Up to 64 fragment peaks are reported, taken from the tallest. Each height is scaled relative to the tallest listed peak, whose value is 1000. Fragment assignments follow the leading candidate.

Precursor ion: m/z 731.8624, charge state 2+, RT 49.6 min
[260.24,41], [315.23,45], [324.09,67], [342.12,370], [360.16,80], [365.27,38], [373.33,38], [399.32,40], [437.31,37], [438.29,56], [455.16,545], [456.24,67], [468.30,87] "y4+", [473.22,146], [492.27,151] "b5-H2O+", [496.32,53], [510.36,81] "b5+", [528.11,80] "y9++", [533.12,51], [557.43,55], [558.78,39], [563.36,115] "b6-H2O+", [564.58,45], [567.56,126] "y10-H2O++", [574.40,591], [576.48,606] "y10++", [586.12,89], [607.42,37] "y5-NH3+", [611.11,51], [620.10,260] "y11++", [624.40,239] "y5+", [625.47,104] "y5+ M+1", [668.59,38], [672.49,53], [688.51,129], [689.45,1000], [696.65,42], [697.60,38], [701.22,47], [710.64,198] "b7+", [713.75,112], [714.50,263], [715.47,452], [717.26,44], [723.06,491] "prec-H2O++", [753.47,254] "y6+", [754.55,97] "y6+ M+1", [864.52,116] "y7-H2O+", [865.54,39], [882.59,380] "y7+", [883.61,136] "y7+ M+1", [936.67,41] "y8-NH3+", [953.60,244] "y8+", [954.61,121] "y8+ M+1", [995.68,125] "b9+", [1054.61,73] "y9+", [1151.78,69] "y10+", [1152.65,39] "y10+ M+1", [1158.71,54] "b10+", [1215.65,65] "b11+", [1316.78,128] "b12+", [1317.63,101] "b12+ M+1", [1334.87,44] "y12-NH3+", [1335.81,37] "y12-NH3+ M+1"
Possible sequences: {"(pyro)-QLSPTAEERYGTK": 0.99}
Mods: cyclisation to pyroglutamate on the N-terminus | Monoisotopic mass: 1461.7100 Da | Precursor error: +0.2 ppm | Intensity explained: 49% | From protein: Dihydrolipoyllysine-residue acetyltransferase component of acetoin cleaving system (acoC, O31550) | Protein's organism: Bacillus subtilis | Order taken from the database: Q1-L2

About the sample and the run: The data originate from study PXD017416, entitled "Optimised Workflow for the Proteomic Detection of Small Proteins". The biological source of the sample is Bacillus subtilis subsp. subtilis str. 168. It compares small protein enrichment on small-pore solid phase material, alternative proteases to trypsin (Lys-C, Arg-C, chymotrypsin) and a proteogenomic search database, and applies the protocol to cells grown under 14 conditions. Recorded for this sample: strain: 168 trp+; material: cells; extract: Lys-C digest; method: LTQ Orbitrap Elite, CID. The peptides result from digestion with trypsin. How were the ions fragmented? By CID. Fragment tolerance: 0.5 m/z.